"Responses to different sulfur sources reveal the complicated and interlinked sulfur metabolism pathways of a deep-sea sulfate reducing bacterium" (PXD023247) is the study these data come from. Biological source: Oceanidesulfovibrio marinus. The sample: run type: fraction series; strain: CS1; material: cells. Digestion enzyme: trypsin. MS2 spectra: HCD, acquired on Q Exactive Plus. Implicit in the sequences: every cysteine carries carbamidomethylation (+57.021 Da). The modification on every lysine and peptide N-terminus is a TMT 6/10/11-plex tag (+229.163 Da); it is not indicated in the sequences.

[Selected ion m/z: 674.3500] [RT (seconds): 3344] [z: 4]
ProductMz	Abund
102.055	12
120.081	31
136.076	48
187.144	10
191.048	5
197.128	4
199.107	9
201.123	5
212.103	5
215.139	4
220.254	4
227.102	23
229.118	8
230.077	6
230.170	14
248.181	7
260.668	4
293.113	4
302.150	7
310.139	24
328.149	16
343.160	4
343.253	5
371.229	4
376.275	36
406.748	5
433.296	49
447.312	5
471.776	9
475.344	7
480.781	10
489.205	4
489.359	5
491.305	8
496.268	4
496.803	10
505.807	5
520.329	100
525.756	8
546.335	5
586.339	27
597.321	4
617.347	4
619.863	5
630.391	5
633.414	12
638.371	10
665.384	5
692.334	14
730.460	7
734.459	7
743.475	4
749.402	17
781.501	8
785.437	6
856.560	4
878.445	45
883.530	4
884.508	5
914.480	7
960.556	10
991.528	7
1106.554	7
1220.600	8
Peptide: IAGDYEIDNYFGFPETISGK
Estimated confidence: secure, 99%
PTMs: only the fixed ones
Theoretical neutral mass: 2693.3630 Da
Share of listed intensity explained: 76%
Bond coverage: 13 of 19
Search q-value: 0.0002
Protein: NAD(P)/FAD-dependent oxidoreductase (DQK91_07095, A0A6P1ZLX6)
Location: 38-57
Residues the ladder does not order: A2-D4, Y10-F13, P14-E15
Fragment matches:
imm E	102.055
imm F	120.081
imm Y	136.076
TI-CO internal	187.144
TI-H2O internal	197.128
PE-CO internal	199.107
IS internal	201.123
TI internal	215.139
PE internal	227.102
ID internal	229.118
DN internal	230.077
whole tag	230.170
y3++	260.668
YE internal	293.113
GFP internal	302.150
PET-H2O internal	310.139
PET internal	328.149
IDN internal	343.160
b1	343.253
y1	376.275
y2	433.296
y7-H2O++	471.776
y7++	480.781
y3	520.329
b4	586.339
y4	633.414
y5	734.459
b5	749.402
b6	878.445
y7	960.556
b7	991.528
b8	1106.554
b9	1220.600